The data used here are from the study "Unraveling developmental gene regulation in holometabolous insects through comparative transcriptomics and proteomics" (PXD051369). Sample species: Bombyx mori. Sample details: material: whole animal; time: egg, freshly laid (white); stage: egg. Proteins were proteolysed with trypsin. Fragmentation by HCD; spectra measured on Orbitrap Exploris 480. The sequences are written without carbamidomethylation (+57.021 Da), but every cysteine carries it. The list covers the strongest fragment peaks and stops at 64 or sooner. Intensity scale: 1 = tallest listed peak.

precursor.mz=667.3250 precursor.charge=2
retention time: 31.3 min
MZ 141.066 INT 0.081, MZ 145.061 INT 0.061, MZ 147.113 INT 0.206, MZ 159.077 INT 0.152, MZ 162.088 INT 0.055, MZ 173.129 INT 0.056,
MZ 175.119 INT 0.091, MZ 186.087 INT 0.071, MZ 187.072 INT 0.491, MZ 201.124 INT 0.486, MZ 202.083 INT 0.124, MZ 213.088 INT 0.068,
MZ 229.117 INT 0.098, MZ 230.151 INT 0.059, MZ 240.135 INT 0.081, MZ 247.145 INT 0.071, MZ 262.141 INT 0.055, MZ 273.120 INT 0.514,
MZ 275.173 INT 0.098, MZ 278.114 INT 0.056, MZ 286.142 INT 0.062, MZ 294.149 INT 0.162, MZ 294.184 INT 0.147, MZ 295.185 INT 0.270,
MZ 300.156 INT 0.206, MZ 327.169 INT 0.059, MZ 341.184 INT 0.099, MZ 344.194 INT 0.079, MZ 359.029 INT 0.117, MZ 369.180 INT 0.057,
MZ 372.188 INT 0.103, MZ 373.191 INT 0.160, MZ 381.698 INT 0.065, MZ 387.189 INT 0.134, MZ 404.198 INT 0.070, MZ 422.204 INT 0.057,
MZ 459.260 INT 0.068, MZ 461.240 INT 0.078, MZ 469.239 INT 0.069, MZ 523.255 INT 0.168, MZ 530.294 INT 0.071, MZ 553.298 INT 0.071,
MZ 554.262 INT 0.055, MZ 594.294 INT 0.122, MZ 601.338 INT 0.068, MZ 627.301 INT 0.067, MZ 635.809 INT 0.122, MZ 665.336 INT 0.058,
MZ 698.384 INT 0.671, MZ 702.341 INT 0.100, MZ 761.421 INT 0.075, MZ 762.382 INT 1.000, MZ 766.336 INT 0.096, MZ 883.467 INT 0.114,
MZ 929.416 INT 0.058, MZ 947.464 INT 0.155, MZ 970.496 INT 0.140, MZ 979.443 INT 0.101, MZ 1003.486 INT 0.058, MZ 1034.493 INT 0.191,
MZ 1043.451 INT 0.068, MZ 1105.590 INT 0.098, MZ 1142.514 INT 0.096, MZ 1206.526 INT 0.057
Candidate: GEISGQPAATQM[Oxidation]K - 0.99
Chemical formula: C54H92N16O21S; Monoisotopic mass: 1332.6344 Da; Precursor error: +0.8 ppm; Share of listed intensity explained: 60%; From protein: SCP-related protein (733073, Q152R4); Protein positions: 47-59; Order taken from the database: G1-E2, G5-Q6
Annotation:
147.113 y(1)
159.077 a(2)
187.072 b(2)
230.151 y(2)-CH4SO
240.135 internal PAA
273.120 internal SGQ
294.149 y(2)
300.156 b(3)
341.184 internal PAAT
369.180 b(4)-H2O
372.188 internal AATQ
381.698 y(7)²⁺
387.189 b(4)
404.198 y(3)-H2O
422.204 y(3)
459.260 y(4)-CH4SO
469.239 internal PAATQ
523.255 y(4)
530.294 y(5)-CH4SO
554.262 b(6)-H2O
594.294 y(5)
665.336 y(6)
698.384 y(7)-CH4SO
762.382 y(7)
883.467 y(9)-CH4SO
947.464 y(9)
970.496 y(10)-CH4SO
1034.493 y(10)